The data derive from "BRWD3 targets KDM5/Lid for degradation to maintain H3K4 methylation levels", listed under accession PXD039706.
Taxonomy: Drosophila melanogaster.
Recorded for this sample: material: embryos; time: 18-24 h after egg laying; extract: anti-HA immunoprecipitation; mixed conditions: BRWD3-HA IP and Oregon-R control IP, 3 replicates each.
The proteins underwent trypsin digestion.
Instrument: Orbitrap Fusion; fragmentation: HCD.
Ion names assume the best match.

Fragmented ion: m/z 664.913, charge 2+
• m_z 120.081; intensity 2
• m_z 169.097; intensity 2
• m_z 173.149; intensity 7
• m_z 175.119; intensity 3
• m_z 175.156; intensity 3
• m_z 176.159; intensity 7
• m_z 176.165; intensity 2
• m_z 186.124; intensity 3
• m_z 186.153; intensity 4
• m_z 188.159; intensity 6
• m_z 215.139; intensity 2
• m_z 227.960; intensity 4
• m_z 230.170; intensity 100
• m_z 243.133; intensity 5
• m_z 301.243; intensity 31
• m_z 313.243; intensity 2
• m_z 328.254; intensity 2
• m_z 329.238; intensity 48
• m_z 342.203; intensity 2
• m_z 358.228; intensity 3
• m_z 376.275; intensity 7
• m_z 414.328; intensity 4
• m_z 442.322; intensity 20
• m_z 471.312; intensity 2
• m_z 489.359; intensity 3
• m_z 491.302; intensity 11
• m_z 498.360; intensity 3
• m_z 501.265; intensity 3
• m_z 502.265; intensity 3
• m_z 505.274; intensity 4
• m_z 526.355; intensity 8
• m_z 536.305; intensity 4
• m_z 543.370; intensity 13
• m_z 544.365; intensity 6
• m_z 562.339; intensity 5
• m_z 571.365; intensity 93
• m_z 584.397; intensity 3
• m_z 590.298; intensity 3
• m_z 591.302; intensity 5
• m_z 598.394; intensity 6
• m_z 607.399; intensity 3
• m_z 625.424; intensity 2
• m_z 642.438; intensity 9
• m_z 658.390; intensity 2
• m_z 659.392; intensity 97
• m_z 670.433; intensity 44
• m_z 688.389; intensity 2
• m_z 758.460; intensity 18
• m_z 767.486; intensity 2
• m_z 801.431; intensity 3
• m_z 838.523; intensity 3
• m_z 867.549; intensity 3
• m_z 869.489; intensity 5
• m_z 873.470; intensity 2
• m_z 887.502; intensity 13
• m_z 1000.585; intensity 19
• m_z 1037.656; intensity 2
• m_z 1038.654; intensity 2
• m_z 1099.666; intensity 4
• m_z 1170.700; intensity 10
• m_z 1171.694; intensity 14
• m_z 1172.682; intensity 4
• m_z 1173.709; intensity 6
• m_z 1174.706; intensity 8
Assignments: int. PA at 169.10; int. IE-CO at 215.14; intact tag at 230.17; int. IE at 243.13; a1 at 301.24; b1 at 329.24; int. IEV at 342.20; a2 at 414.33; b2 at 442.32; y2 at 491.30; int. PAK(tmt) at 526.36; a3 at 543.37; y3 at 562.34; b3 at 571.37; b7^2 at 598.39; int. VPAK(tmt) at 625.42; a4 at 642.44; y4 at 659.39; b4 at 670.43; y5 at 758.46; b5 at 767.49; b6 at 838.52; y6-H2O at 869.49; y6 at 887.50; y7 at 1000.59
Candidates:
1. (tmt)-VIEVPAK(tmt)D [very strong]
Formula: C55[13C]8H107N11[15N]2O17; Monoisotopic mass: 1327.8117 Da; Bonds covered: 7 of 7; Protein's organism: Drosophila melanogaster